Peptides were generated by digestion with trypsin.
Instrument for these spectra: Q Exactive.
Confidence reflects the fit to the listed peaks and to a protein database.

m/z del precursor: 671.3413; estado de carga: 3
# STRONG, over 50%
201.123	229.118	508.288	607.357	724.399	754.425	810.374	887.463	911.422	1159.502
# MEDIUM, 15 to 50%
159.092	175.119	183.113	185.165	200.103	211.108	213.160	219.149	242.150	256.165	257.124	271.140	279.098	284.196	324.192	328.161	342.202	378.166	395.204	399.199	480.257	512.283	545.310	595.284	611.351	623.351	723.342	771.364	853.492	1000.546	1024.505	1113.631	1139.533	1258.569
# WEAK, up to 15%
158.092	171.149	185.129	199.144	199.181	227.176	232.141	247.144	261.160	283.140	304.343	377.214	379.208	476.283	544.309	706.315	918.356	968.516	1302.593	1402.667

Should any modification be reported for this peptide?
No, none to report.

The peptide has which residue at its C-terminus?
That is arginine (R).

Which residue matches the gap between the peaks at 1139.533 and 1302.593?
The difference is 163.060, which corresponds to tyrosine (Y), residue mass 163.063.

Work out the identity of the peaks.
* 175.119 = y1
* 232.141 = y2
* 379.208 = y3
* 480.257 = y4
* 595.284 = y5
* 723.342 = y6
* 810.374 = y7
* 911.422 = y8
* 1024.505 = y9
* 1139.533 = y10
* 1302.593 = y11
* 257.124 = b3
* 328.161 = b4
* 399.199 = b5
* 512.283 = b6
* 611.351 = b7
* 158.092 = y1-NH3
* 706.315 = y6-NH3
* 256.165 = int. AAI
* 271.140 = int. AQA
* 284.196 = int. AIV
* 378.166 = int. VYD

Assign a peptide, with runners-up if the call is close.
  GAQAAIVVYDITSQDTFGR 99%

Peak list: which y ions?
y1, y2, y3, y4, y5, y6, y7, y8, y9, y10 and y11.

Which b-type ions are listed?
b3, b4, b5, b6 and b7.

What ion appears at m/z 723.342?
Ion: y6. m/z: 723.342. Corresponds to the last 6 residues (QDTFGR), charge 1+.